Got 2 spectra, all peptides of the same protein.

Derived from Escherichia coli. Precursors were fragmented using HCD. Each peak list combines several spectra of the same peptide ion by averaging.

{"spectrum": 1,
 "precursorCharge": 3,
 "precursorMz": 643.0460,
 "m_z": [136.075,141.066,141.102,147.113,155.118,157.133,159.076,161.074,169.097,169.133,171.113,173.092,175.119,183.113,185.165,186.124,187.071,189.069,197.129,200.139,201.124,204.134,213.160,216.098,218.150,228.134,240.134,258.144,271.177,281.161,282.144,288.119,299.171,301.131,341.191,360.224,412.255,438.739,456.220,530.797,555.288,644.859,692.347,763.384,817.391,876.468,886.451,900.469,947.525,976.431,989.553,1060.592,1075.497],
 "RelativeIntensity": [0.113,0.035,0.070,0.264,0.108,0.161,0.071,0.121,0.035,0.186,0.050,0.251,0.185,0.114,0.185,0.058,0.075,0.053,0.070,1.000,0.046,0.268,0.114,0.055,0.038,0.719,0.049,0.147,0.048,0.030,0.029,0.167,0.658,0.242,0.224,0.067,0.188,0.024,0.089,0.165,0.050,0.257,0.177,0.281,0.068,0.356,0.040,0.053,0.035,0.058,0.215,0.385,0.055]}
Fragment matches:
ion	m/z
y1	147.113
y2	204.134
y3	341.191
y4	456.220
y5	555.288
y6	692.347
y7	763.384
y8	876.468
y8 2+	438.739
y9	989.553
y10	1060.592
y10 2+	530.797
y2-H2O	186.124
internal-NIA	299.171
internal-NIAI	412.255
Match: IEKLRNIAIIAHVDHGK (secure)

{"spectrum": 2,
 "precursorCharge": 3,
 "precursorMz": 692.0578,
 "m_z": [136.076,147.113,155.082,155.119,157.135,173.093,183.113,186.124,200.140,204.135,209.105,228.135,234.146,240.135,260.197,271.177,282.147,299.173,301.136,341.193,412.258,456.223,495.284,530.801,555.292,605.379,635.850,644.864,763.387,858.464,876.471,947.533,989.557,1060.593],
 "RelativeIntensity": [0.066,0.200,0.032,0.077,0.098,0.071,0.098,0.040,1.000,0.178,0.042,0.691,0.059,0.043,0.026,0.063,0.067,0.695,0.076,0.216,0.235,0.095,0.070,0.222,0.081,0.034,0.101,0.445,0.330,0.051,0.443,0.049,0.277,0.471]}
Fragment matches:
ion	m/z
y1	147.113
y2	204.135
y3	341.193
y4	456.223
y5	555.292
y7	763.387
y8	876.471
y9	989.557
y9 2+	495.284
y10	1060.593
y10 2+	530.801
y2-H2O	186.124
y8-H2O	858.464
y12-NH3 2+	635.850
internal-NI-CO	200.140
internal-AH	209.105
internal-NI	228.135
internal-NIA	299.173
internal-NIAI	412.258
Match: M(+15.99)IEKLRNIAIIAHVDHGK (secure)

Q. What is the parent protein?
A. Large ribosomal subunit assembly factor BipA (bipA, P0DTT0).

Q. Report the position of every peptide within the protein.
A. MIEKLRNIAIIAHVDHGK (1-18), IEKLRNIAIIAHVDHGK (2-18).

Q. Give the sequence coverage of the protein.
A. The covered part amounts to 18 of 607 residues (3%).